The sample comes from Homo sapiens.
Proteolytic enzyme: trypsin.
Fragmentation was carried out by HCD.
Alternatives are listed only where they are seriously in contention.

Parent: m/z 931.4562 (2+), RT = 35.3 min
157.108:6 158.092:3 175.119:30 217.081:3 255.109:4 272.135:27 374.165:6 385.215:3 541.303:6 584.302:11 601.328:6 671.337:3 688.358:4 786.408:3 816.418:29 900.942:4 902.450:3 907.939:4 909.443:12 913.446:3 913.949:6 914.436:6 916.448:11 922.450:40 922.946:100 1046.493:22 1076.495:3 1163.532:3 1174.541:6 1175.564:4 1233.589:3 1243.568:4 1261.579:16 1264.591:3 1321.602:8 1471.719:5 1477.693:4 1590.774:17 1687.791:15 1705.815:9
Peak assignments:
157.11  y1-H2O
158.09  y1-NH3
175.12  y1
217.08  internal-SE
255.11  b2-NH3
272.14  b2
374.17  y3-NH3
385.22  b3
541.30  b5
584.30  y5-NH3
601.33  y5
671.34  y6-NH3
688.36  y6
786.41  b8
816.42  y8
922.45  parent-H2O(2+)
922.95  parent-NH3(2+)
1046.49  b10
1076.50  y10
1163.53  y11
1174.54  b12
1233.59  a13
1243.57  b13-H2O
1261.58  b13
1264.59  y12
1321.60  y13
1471.72  b15
1477.69  y15
1590.77  y16
1687.79  b17
1705.82  y17
Candidate sequences:
#1 RDLGVGTSMEGASPLSER, probability 0.99
Mass error: -1.1 ppm
Explained intensity: 89%
Bonds covered: 12 of 17
Protein: Fanconi anemia group E protein (FANCE, Q9HB96)
Protein positions: 142-159